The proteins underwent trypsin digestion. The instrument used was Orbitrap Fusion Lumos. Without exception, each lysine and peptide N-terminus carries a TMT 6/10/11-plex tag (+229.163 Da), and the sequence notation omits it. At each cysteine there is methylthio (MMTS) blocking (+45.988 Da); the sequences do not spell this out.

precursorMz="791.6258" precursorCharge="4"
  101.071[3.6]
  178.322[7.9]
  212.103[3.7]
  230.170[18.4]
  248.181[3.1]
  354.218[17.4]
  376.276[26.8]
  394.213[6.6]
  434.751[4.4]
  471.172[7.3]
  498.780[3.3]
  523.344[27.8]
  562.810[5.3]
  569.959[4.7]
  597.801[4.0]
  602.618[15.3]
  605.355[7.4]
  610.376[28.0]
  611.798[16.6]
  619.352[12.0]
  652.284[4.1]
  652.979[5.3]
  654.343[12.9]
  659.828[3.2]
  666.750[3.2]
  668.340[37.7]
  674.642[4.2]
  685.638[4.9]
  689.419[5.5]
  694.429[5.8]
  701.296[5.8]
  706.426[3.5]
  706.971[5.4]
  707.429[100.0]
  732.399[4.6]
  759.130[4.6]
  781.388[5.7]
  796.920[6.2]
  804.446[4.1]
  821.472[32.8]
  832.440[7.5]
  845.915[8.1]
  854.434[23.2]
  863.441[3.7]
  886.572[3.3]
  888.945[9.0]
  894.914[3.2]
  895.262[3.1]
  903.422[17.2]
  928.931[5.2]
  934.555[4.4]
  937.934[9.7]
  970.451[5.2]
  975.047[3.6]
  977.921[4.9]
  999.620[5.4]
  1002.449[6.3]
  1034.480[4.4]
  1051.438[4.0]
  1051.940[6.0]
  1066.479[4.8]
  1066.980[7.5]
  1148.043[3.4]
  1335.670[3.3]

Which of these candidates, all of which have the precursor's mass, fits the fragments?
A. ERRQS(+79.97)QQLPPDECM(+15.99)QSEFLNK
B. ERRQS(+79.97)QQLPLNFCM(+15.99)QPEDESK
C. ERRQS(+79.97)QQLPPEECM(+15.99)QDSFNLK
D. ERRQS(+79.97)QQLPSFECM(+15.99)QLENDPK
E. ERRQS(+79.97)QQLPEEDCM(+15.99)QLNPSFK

E
b and y ions with a match: 4 for A, 4 for B, 4 for C, 4 for D and 18 for E.

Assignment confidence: 99%
Identified fragments: {"y1": 376.276, "y2": 523.344, "y3": 610.376, "y4": 707.429, "y4++": 354.218, "y5": 821.472, "y6": 934.555, "b7++": 611.798, "b8": 1335.670, "b8++": 668.340, "b10++": 781.388, "b11++": 845.915, "b12++": 903.422, "b12+++": 602.618, "b13++": 977.921, "b13+++": 652.284, "b14++": 1051.438, "b14+++": 701.296, "y4-H2O": 689.419, "y5-NH3": 804.446, "b5-H3PO4++": 434.751, "b6-H3PO4++": 498.780, "b7-H3PO4++": 562.810, "b8-H3PO4++": 619.352, "b8-NH3++": 659.828, "b10-H3PO4++": 732.399, "b11-H3PO4++": 796.920, "b12-H3PO4++": 854.434, "b12-NH3++": 894.914, "b13-H3PO4++": 928.931, "b14-H3PO4++": 1002.449, "b15-H3PO4++": 1066.479, "NP internal": 212.103, "PEED internal": 471.172, "Q immonium": 101.071, "tag ion": 230.170, "b14++ 13C": 1051.940, "b15-H3PO4++ 13C": 1066.980}